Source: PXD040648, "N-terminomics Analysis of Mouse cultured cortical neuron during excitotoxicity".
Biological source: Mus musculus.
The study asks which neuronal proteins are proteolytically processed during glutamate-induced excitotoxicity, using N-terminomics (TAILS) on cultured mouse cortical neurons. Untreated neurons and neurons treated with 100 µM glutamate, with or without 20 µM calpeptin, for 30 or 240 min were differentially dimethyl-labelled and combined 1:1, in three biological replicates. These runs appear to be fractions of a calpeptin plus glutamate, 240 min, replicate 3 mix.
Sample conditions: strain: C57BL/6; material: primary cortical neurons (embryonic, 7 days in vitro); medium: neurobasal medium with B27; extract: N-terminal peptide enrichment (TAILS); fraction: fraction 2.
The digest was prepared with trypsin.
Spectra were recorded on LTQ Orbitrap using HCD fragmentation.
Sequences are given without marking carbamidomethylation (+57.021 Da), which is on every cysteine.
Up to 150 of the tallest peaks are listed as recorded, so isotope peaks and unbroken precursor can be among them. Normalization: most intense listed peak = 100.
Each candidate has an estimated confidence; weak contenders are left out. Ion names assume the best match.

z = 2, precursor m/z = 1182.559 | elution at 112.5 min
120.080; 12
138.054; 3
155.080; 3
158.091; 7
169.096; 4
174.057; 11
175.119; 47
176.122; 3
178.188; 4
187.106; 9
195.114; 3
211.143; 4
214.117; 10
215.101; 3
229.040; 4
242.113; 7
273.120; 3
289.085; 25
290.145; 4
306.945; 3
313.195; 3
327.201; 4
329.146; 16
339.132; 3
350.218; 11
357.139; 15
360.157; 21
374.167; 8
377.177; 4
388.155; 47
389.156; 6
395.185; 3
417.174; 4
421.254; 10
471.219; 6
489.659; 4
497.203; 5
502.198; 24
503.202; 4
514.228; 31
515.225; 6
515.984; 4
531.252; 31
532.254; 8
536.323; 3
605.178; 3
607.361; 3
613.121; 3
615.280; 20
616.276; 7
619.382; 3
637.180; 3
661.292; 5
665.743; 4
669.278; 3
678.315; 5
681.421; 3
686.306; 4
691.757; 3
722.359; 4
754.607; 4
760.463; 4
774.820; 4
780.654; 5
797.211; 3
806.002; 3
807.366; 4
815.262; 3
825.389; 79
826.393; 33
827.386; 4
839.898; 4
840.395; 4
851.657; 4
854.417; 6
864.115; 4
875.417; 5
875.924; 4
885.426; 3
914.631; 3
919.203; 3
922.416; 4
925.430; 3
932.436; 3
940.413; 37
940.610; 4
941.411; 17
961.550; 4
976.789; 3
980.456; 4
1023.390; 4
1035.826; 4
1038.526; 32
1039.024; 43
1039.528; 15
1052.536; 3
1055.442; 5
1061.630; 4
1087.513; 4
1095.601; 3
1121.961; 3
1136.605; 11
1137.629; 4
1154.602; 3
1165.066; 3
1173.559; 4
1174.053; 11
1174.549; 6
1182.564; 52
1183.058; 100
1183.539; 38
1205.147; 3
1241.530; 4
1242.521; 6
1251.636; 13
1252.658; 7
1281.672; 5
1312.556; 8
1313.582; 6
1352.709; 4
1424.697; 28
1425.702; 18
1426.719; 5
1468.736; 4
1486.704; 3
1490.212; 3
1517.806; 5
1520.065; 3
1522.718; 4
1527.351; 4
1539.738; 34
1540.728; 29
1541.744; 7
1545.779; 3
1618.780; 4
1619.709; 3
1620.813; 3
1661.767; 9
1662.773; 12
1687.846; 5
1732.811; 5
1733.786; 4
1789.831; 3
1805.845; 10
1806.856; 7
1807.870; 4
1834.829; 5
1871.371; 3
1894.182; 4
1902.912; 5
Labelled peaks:
175.119 → y1 +R
290.145 → y2 +D
377.177 → y3 +S
531.252 → y5 +PG
678.315 → y6 +F
825.389 → y7 +F
940.413 → y8 +D
1055.442 → y9 +D
1241.530 → y10 +W
1312.556 → y11 +A
839.898 → y14++ +PLR
875.417 → y15++ +A
1038.526 → y18++ +VNL
174.057 → b1 +(ac)-M
289.085 → b2 +D
388.155 → b3 +V
502.198 → b4 +N
615.280 → b5 +L
1424.697 → b12
1539.738 → b13 +D
158.091 → y1-NH3
273.120 → y2-NH3
417.174 → y4-NH3
514.228 → y5-NH3
661.292 → y6-NH3
922.416 → y8-H2O
1661.767 → y14-NH3
1732.811 → y15-NH3
1087.513 → y19-NH3++
360.157 → a3
1173.559 → p-H2O++
1174.053 → p-NH3++
155.080 → internal PG
169.096 → internal AP
187.106 → internal DV-CO
211.143 → internal PL
214.117 → internal VN
215.101 → internal DV
242.113 → internal PGS
327.201 → internal VNL
329.146 → internal DVN
357.139 → internal PGSD
120.080 → F immonium
176.122 → y1 M+1
389.156 → b3 M+1
503.202 → b4 M+1
532.254 → y5 M+1
826.393 → y7 M+1
840.395 → y14++ M+1
875.924 → y15++ M+1
941.411 → y8 M+1
1039.024 → y18++ M+1
1039.528 → y18++ M+2
1174.549 → p-NH3++ M+1
1425.702 → b12 M+1
1662.773 → y14-NH3 M+1
Candidate peptides:
#1 (ac)-MDVNLAPLRAWDDFFPGSDR [99%]
PTMs: acetylation on the N-terminus; Elemental formula: C106H154N28O32S; Theoretical neutral mass: 2363.1005 Da; Explained intensity: 57%; Cleavages seen: 16 of 19; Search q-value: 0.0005; Organism: Mus musculus